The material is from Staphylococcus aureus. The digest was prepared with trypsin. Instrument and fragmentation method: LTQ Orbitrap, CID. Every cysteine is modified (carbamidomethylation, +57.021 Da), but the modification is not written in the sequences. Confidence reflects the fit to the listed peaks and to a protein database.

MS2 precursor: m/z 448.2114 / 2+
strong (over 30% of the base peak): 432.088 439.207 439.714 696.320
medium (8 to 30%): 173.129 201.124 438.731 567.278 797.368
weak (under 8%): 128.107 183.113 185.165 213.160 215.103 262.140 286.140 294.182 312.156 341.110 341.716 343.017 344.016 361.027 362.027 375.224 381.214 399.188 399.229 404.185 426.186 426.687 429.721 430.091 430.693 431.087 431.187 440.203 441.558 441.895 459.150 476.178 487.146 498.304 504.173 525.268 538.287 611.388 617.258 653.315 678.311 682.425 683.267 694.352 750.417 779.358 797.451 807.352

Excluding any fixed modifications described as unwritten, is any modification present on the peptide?
Nope.

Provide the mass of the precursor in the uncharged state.
Using (m/z − 1.00728) × 2, the mass is 894.408 Da.

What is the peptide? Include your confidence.
QNDYLDK, probability 0.95

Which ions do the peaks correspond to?
precursor-H2O^2 439.207 | y3 375.224 | y2 262.140 | b4-NH3 504.173 | b5-NH3 617.258 | y4 538.287 | y5 653.315 | b3-NH3 341.110